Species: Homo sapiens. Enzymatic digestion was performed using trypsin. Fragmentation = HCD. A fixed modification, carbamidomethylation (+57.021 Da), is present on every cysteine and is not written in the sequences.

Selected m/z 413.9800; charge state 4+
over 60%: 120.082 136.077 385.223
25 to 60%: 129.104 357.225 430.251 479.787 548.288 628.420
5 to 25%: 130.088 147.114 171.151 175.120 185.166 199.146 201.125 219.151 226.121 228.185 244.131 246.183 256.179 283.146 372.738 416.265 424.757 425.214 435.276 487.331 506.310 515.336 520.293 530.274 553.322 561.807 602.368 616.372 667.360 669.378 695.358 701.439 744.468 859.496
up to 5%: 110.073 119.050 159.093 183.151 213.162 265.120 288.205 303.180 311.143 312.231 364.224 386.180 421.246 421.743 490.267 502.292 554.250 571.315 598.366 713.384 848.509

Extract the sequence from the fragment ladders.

The precursor has m/z 413.9800 and charge 4+, which gives a neutral mass of 1651.891 Da.

y series, C-terminal residue first, counted from water plus a proton (19.018):
y1 147.114: +128.096 = K
y2 246.183: +99.069 = V
y4 487.331: +241.148 = a gap, perhaps L/I + Q
y5 616.372: +129.041 = maybe E
y6 744.468: +128.096 = K
y7 859.496: +115.028 = D
Gap between the last y ion and the whole peptide (MH+): 793.40 = an unresolved gap

b series, read from the N-terminus, starting from a proton (1.007):
b2 256.179: +255.172 = a gap, perhaps R + V
b3 385.223: +129.044 = E
b4 548.288: +163.065 = Y
b5 695.358: +147.070 = F

Across the two ladders, b 695.358 to the complement of y 859.496: 99.05 = V

What the steps support is [gap 255.172]EYFVDK[gap 129.041][gap 241.148]VK; they leave the rest open.

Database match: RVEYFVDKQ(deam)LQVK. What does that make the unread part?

Gap 255.172 -> RV (255.170)
Gap 129.041 -> Q(deam) (129.043)
Gap 241.148 -> LQ (241.143)
The peptide's calculated mass is 1651.893 Da.

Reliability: 85%
Annotated peaks: 120.082 is imm(F), 129.104 is y1-H2O, 130.088 is y1-NH3, 136.077 is imm(Y), 147.114 is y1, 228.185 is a2, 244.131 is DK internal, 246.183 is y2, 256.179 is b2, 283.146 is YF-CO internal, 311.143 is YF internal, 357.225 is a3, 364.224 is y6-NH3++, 372.738 is y6++, 385.223 is b3, 421.246 is y7-H2O++, 430.251 is y7++, 479.787 is y8++, 487.331 is y4, 490.267 is FVDK internal, 520.293 is a4, 530.274 is b4-H2O, 548.288 is b4, 553.322 is y9++, 616.372 is y5, 667.360 is a5, 695.358 is b5, 744.468 is y6, 859.496 is y7